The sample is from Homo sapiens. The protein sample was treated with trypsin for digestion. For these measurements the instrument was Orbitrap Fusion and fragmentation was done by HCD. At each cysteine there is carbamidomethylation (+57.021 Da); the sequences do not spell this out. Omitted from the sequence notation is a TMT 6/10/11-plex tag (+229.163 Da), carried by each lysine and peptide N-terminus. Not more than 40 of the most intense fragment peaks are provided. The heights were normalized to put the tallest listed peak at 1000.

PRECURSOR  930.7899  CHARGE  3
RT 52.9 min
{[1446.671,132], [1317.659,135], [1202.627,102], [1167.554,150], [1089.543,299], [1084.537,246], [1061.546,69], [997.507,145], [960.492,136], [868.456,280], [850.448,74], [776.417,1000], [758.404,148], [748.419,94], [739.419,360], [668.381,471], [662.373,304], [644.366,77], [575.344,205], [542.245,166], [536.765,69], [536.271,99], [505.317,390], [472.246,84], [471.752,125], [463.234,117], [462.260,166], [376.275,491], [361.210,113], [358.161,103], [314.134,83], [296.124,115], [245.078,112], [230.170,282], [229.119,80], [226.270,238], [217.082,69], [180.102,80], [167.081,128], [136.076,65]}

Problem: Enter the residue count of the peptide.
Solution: Peptide length = 20 residues.

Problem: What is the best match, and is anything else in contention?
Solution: MTLSNPSELDELM[+15.9949]SEEAYEK
Certainty: secure, 99%

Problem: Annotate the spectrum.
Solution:
136.076	imm. Y
217.082	int(SE)
229.119	int(LD)
230.170	whole tag
245.078	int(DE)
296.124	int(PSE-H2O)
314.134	int(PSE)
358.161	int(ELD)
361.210	b1
376.275	y1
462.260	b2
505.317	y2
542.245	int(PSELD)
575.344	b3
644.366	b4-H2O
662.373	b4
668.381	y3
739.419	y4
748.419	a5
758.404	b5-H2O
776.417	b5
850.448	y5-H2O
868.456	y5
960.492	b7
997.507	y6
1061.546	a8
1084.537	y7
1089.543	b8
1202.627	b9
1317.659	b10

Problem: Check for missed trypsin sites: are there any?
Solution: Zero.

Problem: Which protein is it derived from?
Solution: Glycine cleavage system H protein, mitochondrial (GCSH, P23434), residues 147 to 166.

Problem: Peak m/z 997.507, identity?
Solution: Peak m/z 997.507 -> y6: the last 6 residues (EEAYEK), charge 1+.